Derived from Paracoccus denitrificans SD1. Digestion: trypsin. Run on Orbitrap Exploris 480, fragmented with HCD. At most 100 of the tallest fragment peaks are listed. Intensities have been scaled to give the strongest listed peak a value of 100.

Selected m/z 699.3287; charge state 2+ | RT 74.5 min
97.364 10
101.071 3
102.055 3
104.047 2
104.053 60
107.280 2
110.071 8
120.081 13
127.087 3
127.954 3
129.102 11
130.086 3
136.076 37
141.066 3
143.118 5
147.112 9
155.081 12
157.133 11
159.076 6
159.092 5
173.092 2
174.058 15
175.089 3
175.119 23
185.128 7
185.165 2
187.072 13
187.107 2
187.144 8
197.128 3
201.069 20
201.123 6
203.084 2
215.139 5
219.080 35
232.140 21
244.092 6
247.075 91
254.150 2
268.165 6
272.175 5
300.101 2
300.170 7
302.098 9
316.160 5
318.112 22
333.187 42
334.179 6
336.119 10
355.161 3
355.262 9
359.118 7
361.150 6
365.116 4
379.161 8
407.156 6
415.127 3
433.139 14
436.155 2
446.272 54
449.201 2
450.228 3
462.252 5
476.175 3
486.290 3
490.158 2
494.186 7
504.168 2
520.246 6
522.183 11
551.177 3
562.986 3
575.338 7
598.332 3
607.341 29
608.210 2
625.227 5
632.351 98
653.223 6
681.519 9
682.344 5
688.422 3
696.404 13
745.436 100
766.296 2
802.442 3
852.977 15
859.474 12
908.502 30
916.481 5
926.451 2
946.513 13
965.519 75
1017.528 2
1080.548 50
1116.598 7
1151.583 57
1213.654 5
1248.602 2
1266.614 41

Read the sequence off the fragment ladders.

The neutral mass calculated from the precursor m/z 699.3287 and charge 2+ is 1396.643 Da.

The y ladder begins at 19.018 (water plus a proton) and is read from the C-terminus:
y1 175.119: +156.101 = R
y2 232.140: +57.021 = G
y3 333.187: +101.047 = T
y4 446.272: +113.085 = L/I
y5 632.351: +186.079 = W
y6 745.436: +113.085 = L/I
y7 908.502: +163.066 = Y
y8 965.519: +57.017 = G
y9 1080.548: +115.029 = D
y10 1151.583: +71.035 = A
y11 1266.614: +115.031 = D
Step from the last y ion to MH+: 131.04 = M

b series, N-terminal end first, starting from the mass of a proton (1.007):
b2 247.075: +246.068 = a gap that fits D + M (order open)
b3 318.112: +71.037 = A
b4 433.139: +115.027 = D
b5 490.158: +57.019 = G
b6 653.223: +163.065 = Y

The match is MDADGYLWITGR (calculated mass 1396.645 Da). The mass differences alone cannot distinguish L from I.

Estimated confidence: 0.99
Assignments: 104.053 -> M immonium; 136.076 -> Y immonium; 141.066 -> internal TG-H2O; 159.076 -> internal TG; 159.092 -> W immonium; 175.119 -> y1; 187.072 -> internal DA; 187.144 -> internal IT-CO; 197.128 -> internal IT-H2O; 215.139 -> internal IT; 219.080 -> a2; 232.140 -> y2; 244.092 -> internal ADG; 247.075 -> b2; 272.175 -> internal LW-CO; 300.101 -> b3-H2O; 300.170 -> internal LW; 302.098 -> internal DAD; 316.160 -> y3-NH3; 318.112 -> b3; 333.187 -> y3; 334.179 -> internal GYL; 336.119 -> internal DGY; 359.118 -> internal DADG; 407.156 -> internal ADGY; 415.127 -> b4-H2O; 433.139 -> b4; 446.272 -> y4; 449.201 -> internal DGYL; 490.158 -> b5; 625.227 -> a6; 632.351 -> y5; 653.223 -> b6; 745.436 -> y6; 908.502 -> y7; 965.519 -> y8; 1080.548 -> y9; 1151.583 -> y10; 1248.602 -> y11-H2O; 1266.614 -> y11